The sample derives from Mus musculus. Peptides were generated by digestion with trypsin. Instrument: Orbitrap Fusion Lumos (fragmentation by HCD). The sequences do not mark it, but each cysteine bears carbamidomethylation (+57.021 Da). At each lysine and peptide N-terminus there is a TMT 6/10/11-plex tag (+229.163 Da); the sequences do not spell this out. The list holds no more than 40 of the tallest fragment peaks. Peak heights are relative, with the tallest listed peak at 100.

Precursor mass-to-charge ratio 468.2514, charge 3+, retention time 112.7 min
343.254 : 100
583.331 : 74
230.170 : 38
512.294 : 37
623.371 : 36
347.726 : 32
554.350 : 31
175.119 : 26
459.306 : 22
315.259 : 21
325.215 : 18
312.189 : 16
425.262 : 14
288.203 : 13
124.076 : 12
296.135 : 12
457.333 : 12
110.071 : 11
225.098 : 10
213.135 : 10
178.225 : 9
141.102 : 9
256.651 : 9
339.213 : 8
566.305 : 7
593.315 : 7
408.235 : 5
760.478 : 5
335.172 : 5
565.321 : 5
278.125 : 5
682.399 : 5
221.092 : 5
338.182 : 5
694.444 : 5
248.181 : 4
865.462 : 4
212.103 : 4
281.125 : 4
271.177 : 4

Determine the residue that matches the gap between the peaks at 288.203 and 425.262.
Taking the difference yields 137.059, in agreement with histidine (H), residue mass 137.059.

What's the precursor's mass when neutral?
First m/z − 1.00728, then × 3: 1401.732 Da.

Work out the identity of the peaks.
H immonium 110.071; y1 175.119; internal-PN 212.103; y3^2 213.135; internal-SH 225.098; cleaved tag 230.170; y4^2 256.651; y2-NH3 271.177; internal-ASH-H2O 278.125; y2 288.203; internal-ASH 296.135; a1 315.259; internal-SHI 338.182; b1 343.254; y3-NH3 408.235; y3 425.262; y4 512.294; b3 554.350; y5-H2O 565.321; y5-NH3 566.305; y5 583.331; b4-H3PO4 623.371; y6 682.399; y8-H3PO4 865.462

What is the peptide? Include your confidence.
LPNS[+79.9663]VASHIR
Confidence: 0.99
Other candidates: nothing close

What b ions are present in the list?
b1 and b3.

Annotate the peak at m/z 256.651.
The annotation at m/z 256.651 is y4^2, which stands for the last 4 residues (SHIR), charge 2+.